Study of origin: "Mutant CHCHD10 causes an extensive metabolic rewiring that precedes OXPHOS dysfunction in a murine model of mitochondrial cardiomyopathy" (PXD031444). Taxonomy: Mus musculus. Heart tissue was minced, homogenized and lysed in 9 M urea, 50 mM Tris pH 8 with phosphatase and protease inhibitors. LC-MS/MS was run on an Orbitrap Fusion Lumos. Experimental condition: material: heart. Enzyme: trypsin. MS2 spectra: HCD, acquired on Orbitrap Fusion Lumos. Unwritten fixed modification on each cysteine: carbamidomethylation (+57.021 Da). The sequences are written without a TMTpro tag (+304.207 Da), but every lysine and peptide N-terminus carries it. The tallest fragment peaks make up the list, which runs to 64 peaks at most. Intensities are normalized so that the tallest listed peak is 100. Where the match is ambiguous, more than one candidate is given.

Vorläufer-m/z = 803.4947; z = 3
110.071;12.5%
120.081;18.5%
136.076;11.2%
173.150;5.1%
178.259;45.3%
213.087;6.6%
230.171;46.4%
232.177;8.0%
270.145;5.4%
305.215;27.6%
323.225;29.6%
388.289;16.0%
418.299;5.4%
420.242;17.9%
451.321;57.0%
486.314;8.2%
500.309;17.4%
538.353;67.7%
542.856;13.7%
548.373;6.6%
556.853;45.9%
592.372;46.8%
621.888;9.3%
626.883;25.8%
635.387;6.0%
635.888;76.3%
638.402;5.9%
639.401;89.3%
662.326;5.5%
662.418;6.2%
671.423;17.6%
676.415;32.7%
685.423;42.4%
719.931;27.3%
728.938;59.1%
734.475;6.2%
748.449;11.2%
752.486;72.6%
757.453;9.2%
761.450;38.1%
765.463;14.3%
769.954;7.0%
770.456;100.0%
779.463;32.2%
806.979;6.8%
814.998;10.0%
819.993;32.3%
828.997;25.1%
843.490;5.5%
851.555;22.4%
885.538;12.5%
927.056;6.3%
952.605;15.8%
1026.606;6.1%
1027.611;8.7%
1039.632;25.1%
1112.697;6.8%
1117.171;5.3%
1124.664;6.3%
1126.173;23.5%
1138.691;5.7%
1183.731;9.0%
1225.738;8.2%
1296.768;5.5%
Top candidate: DKFLASVSTVLTSK
Conf.: tentative
Next best: DKFIASVSTVLTSK - tentative
Explained peaks (first sequence): 451.321 is y1 +K, 538.353 is y2 +S, 639.401 is y3 +T, 752.486 is y4 +L, 851.555 is y5 +V, 952.605 is y6 +T, 1039.632 is y7 +S, 1225.738 is y9 +SV, 1296.768 is y10 +A, 420.242 is b1 +D, 500.309 is b3(2+) +KF, 1112.697 is b4 +L, 556.853 is b4(2+), 1183.731 is b5 +A, 592.372 is b5(2+), 635.888 is b6(2+) +S, 685.423 is b7(2+) +V, 728.938 is b8(2+) +S, 779.463 is b9(2+) +T, 828.997 is b10(2+) +V, 885.538 is b11(2+) +L, 734.475 is y4-H2O, 769.954 is y12-H2O(2+), 626.883 is b6-H2O(2+), 676.415 is b7-H2O(2+), 719.931 is b8-H2O(2+), 770.456 is b9-H2O(2+), 819.993 is b10-H2O(2+), 927.056 is b12-H2O(2+), 120.081 is immonium F, 305.215 is whole tag